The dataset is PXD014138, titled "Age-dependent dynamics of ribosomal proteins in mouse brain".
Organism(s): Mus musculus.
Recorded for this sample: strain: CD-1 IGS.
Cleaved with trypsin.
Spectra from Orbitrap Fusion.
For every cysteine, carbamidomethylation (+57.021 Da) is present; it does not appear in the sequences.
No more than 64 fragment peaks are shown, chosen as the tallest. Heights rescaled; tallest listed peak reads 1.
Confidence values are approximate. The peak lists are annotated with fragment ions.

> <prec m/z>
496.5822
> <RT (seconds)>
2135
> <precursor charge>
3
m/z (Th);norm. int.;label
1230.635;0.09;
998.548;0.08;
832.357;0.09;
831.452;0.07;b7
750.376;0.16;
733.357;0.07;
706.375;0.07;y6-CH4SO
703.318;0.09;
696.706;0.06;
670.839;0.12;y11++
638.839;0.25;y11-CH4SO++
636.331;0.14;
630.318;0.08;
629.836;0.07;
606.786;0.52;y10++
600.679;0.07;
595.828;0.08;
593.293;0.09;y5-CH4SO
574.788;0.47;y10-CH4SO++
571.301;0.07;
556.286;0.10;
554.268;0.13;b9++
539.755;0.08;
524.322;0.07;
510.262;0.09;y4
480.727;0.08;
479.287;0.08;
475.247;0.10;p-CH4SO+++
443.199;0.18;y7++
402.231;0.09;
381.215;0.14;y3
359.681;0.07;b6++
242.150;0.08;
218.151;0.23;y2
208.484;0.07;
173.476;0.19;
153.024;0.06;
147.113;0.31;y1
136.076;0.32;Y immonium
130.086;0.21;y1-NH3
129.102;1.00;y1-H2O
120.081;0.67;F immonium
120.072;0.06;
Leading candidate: FKGRNDLM(ox)EYAK (prob. 0.99)
Calculated mass: 1486.7238 Da | Error: +0.6 ppm | Bonds covered: 9 of 11 | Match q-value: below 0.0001 | Protein's organism: Mus musculus